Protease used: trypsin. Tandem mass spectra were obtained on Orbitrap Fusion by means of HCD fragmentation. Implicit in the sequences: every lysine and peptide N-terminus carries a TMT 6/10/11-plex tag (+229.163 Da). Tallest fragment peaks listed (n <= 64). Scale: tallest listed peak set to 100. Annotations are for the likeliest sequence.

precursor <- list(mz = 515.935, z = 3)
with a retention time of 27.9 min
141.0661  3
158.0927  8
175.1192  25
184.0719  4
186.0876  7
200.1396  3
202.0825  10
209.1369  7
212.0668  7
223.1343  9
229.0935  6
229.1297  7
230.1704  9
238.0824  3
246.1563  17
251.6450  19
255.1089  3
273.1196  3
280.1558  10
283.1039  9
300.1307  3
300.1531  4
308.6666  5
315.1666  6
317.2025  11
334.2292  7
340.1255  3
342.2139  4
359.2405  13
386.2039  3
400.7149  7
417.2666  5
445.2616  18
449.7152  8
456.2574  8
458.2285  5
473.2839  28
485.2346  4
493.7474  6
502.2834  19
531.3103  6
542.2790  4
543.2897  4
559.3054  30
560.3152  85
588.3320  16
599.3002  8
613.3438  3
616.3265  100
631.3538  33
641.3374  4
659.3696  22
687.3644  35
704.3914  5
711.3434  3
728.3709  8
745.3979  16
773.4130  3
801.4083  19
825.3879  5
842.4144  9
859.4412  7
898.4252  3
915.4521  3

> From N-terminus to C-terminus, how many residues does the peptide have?
Number of residues: 14.

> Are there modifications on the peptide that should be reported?
No, none to report.

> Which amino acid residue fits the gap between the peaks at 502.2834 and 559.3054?
A difference of 57.0220 is observed; it matches glycine (G), residue mass 57.0215.

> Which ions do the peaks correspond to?
- 175.12: y1 +R
- 246.16: y2 +A
- 359.24: y3 +L
- 473.28: y4 +N
- 560.32: y5 +S
- 631.35: y6 +A
- 745.40: y7 +N
- 859.44: y8 +N
- 317.20: b1 +S
- 445.26: b2 +Q
- 502.28: b3 +G
- 559.31: b4 +G
- 616.33: b5 +G
- 687.36: b6 +A
- 801.41: b7 +N
- 915.45: b8 +N
- 158.09: y1-NH3
- 229.13: y2-NH3
- 342.21: y3-NH3
- 456.26: y4-NH3
- 543.29: y5-NH3
- 613.34: y6-H2O
- 728.37: y7-NH3
- 842.41: y8-NH3
- 542.28: b4-NH3
- 599.30: b5-NH3
- 898.43: b8-NH3
- 417.27: a2
- 531.31: a4
- 588.33: a5
- 659.37: a6
- 773.41: a7
- 184.07: SN-H2O internal
- 186.09: QG internal
- 202.08: SN internal
- 229.09: NN internal
- 255.11: NAS-H2O internal
- 273.12: NAS internal
- 300.13: ANN internal
- 315.17: SNL internal
- 386.20: ASNL internal
- 230.17: intact tag

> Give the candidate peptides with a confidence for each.
#1 SQGGGANNASNLAR (99%)